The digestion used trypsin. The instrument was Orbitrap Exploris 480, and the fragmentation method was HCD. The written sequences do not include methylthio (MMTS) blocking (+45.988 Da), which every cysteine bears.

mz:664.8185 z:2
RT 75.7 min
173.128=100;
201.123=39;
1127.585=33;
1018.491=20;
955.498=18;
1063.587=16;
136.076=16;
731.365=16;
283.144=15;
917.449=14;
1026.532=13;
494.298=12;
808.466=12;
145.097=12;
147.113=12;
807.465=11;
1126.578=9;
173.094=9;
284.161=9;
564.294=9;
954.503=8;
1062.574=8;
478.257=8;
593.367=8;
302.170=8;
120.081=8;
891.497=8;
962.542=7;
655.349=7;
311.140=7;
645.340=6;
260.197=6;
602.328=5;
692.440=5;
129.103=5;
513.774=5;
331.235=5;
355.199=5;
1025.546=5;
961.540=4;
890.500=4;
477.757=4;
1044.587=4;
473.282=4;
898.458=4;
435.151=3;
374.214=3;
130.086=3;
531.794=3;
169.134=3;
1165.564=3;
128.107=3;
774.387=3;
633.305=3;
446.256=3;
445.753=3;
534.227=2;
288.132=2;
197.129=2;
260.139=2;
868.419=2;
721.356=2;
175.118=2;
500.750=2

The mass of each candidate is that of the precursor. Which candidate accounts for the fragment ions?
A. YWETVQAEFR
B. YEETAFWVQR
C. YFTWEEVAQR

Option C. Matched ions (b and y): 2 for A, 2 for B and 9 for C.

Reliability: 0.99
Ion assignments:
  120.081 imm F
  136.076 imm Y
  175.118 y1
  283.144 a2
  311.140 b2
  374.214 y3
  473.282 y4
  500.750 y8-H2O^2
  602.328 y5
  731.365 y6
  917.449 y7
  1018.491 y8
  1165.564 y9